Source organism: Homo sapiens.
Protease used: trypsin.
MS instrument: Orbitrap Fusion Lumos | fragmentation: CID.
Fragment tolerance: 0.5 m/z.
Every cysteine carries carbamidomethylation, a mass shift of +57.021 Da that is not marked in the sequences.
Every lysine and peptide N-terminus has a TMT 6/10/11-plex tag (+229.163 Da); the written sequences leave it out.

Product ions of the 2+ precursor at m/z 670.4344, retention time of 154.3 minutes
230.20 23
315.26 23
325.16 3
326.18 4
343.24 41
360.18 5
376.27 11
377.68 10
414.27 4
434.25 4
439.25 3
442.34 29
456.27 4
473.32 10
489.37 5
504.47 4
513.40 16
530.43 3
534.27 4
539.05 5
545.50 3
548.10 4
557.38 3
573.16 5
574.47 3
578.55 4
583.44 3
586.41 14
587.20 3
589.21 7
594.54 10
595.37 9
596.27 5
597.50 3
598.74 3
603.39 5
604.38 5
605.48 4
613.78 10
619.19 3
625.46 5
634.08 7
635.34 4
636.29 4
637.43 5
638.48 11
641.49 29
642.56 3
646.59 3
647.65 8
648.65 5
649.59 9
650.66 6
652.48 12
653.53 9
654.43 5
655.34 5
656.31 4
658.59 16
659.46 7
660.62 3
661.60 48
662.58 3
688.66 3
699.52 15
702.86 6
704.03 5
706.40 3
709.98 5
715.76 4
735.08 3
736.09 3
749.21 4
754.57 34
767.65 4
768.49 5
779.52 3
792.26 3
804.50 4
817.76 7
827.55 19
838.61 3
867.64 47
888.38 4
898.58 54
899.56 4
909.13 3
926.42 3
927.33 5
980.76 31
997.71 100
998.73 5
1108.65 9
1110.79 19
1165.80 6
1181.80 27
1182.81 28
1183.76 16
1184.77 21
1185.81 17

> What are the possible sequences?
IVAQLLIQGR [99%]

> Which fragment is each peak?
360.18 = y3 +QGR; 473.32 = y4 +I; 586.41 = y5 +L; 699.52 = y6 +L; 827.55 = y7 +Q; 898.58 = y8 +A; 997.71 = y9 +V; 343.24 = b1 +I; 442.34 = b2 +V; 513.40 = b3 +A; 641.49 = b4 +Q; 754.57 = b5 +L; 867.64 = b6 +L; 980.76 = b7 +I; 1108.65 = b8 +Q; 1165.80 = b9 +G; 456.27 = y4-NH3; 315.26 = a1; 661.60 = precursor-H2O 2+; 642.56 = b4 M+1; 899.56 = y8 M+1; 998.73 = y9 M+1

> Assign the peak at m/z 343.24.
The ion at m/z 343.24 is b1, corresponding to the first residue (I), charge 1+.

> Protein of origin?
HSPB1-associated protein 1 (HSPBAP1, Q96EW2), residues 477 to 486.